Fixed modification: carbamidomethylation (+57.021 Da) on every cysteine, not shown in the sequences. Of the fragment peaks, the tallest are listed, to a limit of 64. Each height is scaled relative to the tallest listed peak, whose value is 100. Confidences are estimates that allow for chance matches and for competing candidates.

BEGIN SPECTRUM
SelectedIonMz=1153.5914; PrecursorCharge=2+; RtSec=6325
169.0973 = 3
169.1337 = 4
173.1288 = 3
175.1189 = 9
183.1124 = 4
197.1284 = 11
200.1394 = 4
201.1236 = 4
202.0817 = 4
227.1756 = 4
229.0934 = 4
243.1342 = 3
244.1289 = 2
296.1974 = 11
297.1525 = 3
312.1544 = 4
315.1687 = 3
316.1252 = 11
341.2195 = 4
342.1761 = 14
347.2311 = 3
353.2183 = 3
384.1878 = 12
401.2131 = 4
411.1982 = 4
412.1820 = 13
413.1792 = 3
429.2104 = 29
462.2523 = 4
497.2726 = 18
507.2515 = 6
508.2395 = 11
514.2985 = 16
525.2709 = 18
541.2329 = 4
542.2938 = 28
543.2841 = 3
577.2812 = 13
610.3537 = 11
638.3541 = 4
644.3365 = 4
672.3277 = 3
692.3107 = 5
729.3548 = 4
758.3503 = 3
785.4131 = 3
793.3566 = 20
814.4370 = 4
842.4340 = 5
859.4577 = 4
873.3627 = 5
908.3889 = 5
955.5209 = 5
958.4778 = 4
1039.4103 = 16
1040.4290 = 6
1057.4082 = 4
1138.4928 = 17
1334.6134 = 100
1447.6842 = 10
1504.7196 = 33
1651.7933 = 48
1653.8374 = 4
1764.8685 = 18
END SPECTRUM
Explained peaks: 347.23 y(3) +SIK; 462.25 y(4) +D; 577.28 y(5) +D; 692.31 y(6) +D; 793.36 y(7) +T; 908.39 y(8) +D; 1039.41 y(9) +M; 1138.49 y(10) +V; 1334.61 y(12) +PV; 1447.68 y(13) +L; 1504.72 y(14) +G; 1651.79 y(15) +F; 1764.87 y(16) +I; 201.12 b(2) +LS; 315.17 b(3) +N; 429.21 b(4) +N; 542.29 b(5) +L; 859.46 b(8) +IFG; 183.11 b(2)-H2O; 297.15 b(3)-H2O; 411.20 b(4)-H2O; 412.18 b(4)-NH3; 525.27 b(5)-NH3; 638.35 b(6)-NH3; 785.41 b(7)-NH3; 842.43 b(8)-NH3; 955.52 b(9)-NH3; 173.13 a(2); 401.21 a(4); 514.30 a(5); 169.13 int PV-CO; 197.13 int PV; 202.08 int SN; 227.18 int LI; 229.09 int NN; 296.20 int PVV; 316.13 int SNN; 341.22 int NLI; 342.18 int NNL
Assignment: LSNNLIFGLPVVMDTDDDSIK
Certainty: very strong, 99%
Monoisotopic mass: 2305.1512 Da
Explained intensity: 79%
Backbone bonds with an ion: 16 of 20
Species: Phaeocystis antarctica
Observed mass: 2305.168 Da
Residues whose order the peaks leave open: L1-S2, P10-V11, S19-K21

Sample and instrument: Origin (species): Phaeocystis antarctica. Digestion enzyme: trypsin. Which instrument? Q Exactive.